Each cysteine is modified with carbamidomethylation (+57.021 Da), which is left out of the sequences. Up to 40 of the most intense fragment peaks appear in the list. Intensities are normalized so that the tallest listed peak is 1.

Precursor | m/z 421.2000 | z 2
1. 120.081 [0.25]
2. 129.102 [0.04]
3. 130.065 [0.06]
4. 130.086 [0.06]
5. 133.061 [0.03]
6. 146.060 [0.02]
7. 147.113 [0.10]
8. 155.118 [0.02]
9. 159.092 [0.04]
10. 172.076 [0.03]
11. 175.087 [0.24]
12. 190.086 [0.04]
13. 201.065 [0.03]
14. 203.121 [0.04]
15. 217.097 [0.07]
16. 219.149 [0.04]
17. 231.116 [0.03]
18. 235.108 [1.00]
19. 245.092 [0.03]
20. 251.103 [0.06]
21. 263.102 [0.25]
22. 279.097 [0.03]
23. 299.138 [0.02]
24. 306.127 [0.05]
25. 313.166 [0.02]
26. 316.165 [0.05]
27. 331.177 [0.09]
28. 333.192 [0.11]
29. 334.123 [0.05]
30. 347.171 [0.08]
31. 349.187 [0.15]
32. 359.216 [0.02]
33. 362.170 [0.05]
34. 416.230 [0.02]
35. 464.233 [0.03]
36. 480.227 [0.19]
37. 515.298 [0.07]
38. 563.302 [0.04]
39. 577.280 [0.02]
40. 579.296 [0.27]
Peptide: DFVM[Oxidation]WK
Estimated probability: 0.95
Mods: oxidation on M4
Elemental formula: C40H56N8O10S
Calculated monoisotopic mass: 840.3840 Da
Precursor error: +1.7 ppm
Cleavages seen: 4 of 5
Order not fixed by the main ion series: D1-F2
Assignments:
147.113: y1
333.192: y2
480.227: y3
579.296: y4
263.102: b2
362.170: b3
129.102: y1-H2O
130.086: y1-NH3
316.165: y2-NH3
416.230: y3-CH4SO
515.298: y4-CH4SO
245.092: b2-H2O
235.108: a2
306.127: int(M[Oxidation]W-CO)
334.123: int(M[Oxidation]W)
120.081: immonium F
159.092: immonium W

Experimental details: The biological source of the sample is Homo sapiens. Proteolysis: trypsin. The method of fragmentation was HCD.